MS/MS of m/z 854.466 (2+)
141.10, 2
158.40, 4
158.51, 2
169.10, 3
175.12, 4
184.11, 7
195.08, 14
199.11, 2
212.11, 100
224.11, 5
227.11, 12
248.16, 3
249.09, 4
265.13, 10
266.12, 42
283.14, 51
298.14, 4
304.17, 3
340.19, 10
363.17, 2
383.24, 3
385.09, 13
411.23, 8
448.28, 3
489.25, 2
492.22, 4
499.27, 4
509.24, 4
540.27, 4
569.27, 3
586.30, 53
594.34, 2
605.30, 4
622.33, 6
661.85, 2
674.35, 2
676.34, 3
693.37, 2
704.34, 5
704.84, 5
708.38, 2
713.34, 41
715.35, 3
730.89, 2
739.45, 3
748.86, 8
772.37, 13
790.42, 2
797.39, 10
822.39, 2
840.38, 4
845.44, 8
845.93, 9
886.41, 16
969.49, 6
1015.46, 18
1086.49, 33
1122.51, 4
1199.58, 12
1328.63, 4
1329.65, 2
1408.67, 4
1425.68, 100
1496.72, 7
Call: VRQDNGALDKYSITK
Est. probability: 0.90
Modifications: none | Formula: C73H122N22O25 | Theoretical neutral mass: 1706.8951 Da | Protein: DNA-directed RNA polymerase subunit beta (rpoB, A0AAW8RC42) | Position in protein: 699-713 | Neutral mass: 1706.917 Da | Order taken from the database: V1-D4, N5-D9, K10-Y11, T14-K15
Peak annotations:
141.10, 2 "?"
158.40, 4 "?"
158.51, 2 "?"
169.10, 3 "?"
175.12, 4 "?"
184.11, 7 "?"
195.08, 14 "?"
199.11, 2 "?"
212.11, 100 "?"
224.11, 5 "?"
227.11, 12 "?"
248.16, 3 "y2"
249.09, 4 "?"
265.13, 10 "?"
266.12, 42 "?"
283.14, 51 "?"
298.14, 4 "?"
304.17, 3 "?"
340.19, 10 "?"
363.17, 2 "?"
383.24, 3 "?"
385.09, 13 "?"
411.23, 8 "?"
448.28, 3 "y4"
489.25, 2 "?"
492.22, 4 "?"
499.27, 4 "b4"
509.24, 4 "?"
540.27, 4 "?"
569.27, 3 "?"
586.30, 53 "?"
594.34, 2 "?"
605.30, 4 "?"
622.33, 6 "?"
661.85, 2 "?"
674.35, 2 "b12^2+"
676.34, 3 "?"
693.37, 2 "?"
704.34, 5 "?"
704.84, 5 "?"
708.38, 2 "?"
713.34, 41 "?"
715.35, 3 "?"
730.89, 2 "b13^2+"
739.45, 3 "y6"
748.86, 8 "?"
772.37, 13 "?"
790.42, 2 "?"
797.39, 10 "?"
822.39, 2 "?"
840.38, 4 "?"
845.44, 8 "?"
845.93, 9 "?"
886.41, 16 "?"
969.49, 6 "b9"
1015.46, 18 "?"
1086.49, 33 "?"
1122.51, 4 "?"
1199.58, 12 "?"
1328.63, 4 "?"
1329.65, 2 "?"
1408.67, 4 "?"
1425.68, 100 "?"
1496.72, 7 "?"
Probable co-eluting peptide: NPAPEIAENGEPGQER (2+), giving 175.12 y1, 212.11 b2, 283.14 b3, 304.17 y2, 489.25 y4, 509.24 b5, 586.30 y5, 622.33 b6, 693.37 b7, 715.35 y6, 772.37 y7, 886.41 y8, 1015.46 y9, 1086.49 y10, 1199.58 y11, 1328.63 y12, 1425.68 y13, 1496.72 y14

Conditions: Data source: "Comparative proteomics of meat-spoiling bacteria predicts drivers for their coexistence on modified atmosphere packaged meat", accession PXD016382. Peptides were produced with trypsin as the protease. Mass spectrometer: Q Exactive HF-X. Fragmentation method: HCD.